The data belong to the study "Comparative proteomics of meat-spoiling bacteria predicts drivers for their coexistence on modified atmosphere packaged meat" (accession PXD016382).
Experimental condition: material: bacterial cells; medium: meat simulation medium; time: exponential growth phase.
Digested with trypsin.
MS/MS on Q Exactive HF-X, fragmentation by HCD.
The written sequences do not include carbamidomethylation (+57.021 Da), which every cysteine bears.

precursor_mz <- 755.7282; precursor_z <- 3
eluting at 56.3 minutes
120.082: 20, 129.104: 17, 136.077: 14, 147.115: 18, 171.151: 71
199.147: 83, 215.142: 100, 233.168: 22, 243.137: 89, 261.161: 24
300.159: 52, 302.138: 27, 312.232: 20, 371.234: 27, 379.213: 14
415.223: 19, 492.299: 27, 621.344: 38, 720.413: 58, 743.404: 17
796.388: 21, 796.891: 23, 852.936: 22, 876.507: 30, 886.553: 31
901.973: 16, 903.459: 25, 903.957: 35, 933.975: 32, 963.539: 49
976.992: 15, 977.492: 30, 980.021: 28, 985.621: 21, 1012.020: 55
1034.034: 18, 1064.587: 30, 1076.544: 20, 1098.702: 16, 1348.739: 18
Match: IEGVYAM(+15.99)HGNLTSGVVELFGR
Probability correct: 0.99
Other candidates: none
Formula: C100H157N27O31S; Monoisotopic mass: 2264.1260 Da; Precursor error: +16.2 ppm; Share of listed intensity explained: 70%; Protein: Asp23/Gls24 family envelope stress response protein (RAK27_06650, A0AAW9K7S1); Position in protein: 37-57; Neutral mass: 2264.163 Da
Annotated peaks: 120.08: imm F, 136.08: imm Y, 171.15: internal VV-CO, 199.15: internal VV, 215.14: a2, 233.17: internal LF-CO, 243.14: b2, 261.16: internal LF, 300.16: b3, 379.21: y3, 492.30: y4, 621.34: y5, 720.41: y6, 743.40: y14^2, 876.51: y8, 901.97: y17-CH4SO^2, 933.98: y17^2, 963.54: y9, 980.02: y19-CH4SO^2, 1012.02: y19^2, 1064.59: y10, 1076.54: y20^2, 1348.74: y13